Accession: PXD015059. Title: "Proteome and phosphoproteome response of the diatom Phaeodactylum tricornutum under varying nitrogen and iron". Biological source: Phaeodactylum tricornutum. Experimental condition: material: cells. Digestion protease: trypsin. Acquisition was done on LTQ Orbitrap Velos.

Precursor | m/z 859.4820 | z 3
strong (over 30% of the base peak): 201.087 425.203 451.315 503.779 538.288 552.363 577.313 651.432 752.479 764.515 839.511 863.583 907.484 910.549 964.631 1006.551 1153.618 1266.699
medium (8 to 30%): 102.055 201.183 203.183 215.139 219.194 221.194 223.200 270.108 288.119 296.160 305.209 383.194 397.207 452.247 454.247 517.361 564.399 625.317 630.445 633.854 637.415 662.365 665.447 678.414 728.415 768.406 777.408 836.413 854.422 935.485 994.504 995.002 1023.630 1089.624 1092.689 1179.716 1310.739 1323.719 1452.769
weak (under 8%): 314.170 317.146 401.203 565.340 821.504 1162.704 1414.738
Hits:
  [iTRAQ8plex]-M[Oxidation]LIGGDVFLGETLASSLTK[iTRAQ8plex] 0.99
Elemental formula: C101[13C]14H194N26[15N]2O35S; Precursor mass error: -5.8 ppm; Intensity explained: 47%; Bonds covered: 15 of 18; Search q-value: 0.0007; Protein match: Coatomer subunit beta (COPbeta, B7FZV8); Protein positions: 567-585; Observed mass: 2575.424 Da; Stretches of unproven order: G4-D6
Annotated peaks: imm. E 102.055; TL internal 215.139; GET-H2O internal 270.108; GET internal 288.119; tag ion 305.209; LGET internal 401.203; y1 451.315; b1 452.247; y2 552.363; y3 665.447; b3 678.414; y4 752.479; y5-H2O 821.504; y5 839.511; b6 907.484; y6 910.549; b7 1006.551; y7 1023.630; b8-CH4SO 1089.624; b8 1153.618; b9 1266.699; y10 1310.739; b10 1323.719; b11 1452.769